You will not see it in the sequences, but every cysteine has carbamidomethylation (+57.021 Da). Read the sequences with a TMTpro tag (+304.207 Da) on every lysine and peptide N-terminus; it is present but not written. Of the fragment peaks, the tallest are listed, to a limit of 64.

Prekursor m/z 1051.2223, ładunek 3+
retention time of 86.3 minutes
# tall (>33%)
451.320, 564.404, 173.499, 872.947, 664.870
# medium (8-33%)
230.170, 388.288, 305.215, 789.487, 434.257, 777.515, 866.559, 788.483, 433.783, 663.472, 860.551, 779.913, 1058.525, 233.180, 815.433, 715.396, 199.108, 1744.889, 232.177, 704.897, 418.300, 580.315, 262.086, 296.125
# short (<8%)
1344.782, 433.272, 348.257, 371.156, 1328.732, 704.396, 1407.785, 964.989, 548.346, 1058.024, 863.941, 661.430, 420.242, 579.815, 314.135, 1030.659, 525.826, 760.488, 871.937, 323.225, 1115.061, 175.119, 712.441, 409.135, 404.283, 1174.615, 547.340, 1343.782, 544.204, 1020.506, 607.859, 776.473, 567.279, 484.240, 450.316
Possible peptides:
  EKPSYDTEADPSEGLM(ox)NVLK: confident, 99%
Modifications: oxidation on M16; Theoretical neutral mass: 3150.6576 Da; Explained intensity: 65%; Cleavages seen: 14 of 19; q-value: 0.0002; Source protein: Calcyclin-binding protein (Cacybp, Q6AYK6); Residues: 178-197; Organism: Rattus norvegicus; Residues whose order the peaks leave open: P3-S4, Y5-D6, P11-S12, E13-G14, L15-M16
Identified fragments: 262.086 = internal-M(ox)N; 296.125 = internal-PSE-H2O; 305.215 = intact tag; 314.135 = internal-PSE; 371.156 = internal-ADPS; 433.783 = b2^2+; 434.257 = b1; 451.320 = y1; 484.240 = internal-PSEGL; 525.826 = b4^2+; 564.404 = y2; 663.472 = y3; 664.870 = b6^2+; 704.396 = y10^2+; 704.897 = y10^2+ 13C; 715.396 = b7^2+; 760.488 = y4-NH3; 777.515 = y4; 779.913 = b8^2+; 815.433 = b9^2+; 860.551 = y5-CH4SO; 863.941 = b10-H2O^2+; 866.559 = b2; 872.947 = b10^2+; 964.989 = b12^2+; 1020.506 = b13-H2O^2+; 1030.659 = y7-CH4SO; 1058.024 = b14^2+; 1058.525 = b14^2+ 13C; 1328.732 = b6; 1343.782 = y10-CH4SO; 1344.782 = y10-CH4SO 13C; 1407.785 = y10; 1744.889 = b10

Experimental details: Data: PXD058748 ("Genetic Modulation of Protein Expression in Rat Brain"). Sampled organism(s): Rattus norvegicus. The sample: material: whole brain. Digest: trypsin. How were the spectra acquired? On Orbitrap Fusion, using HCD.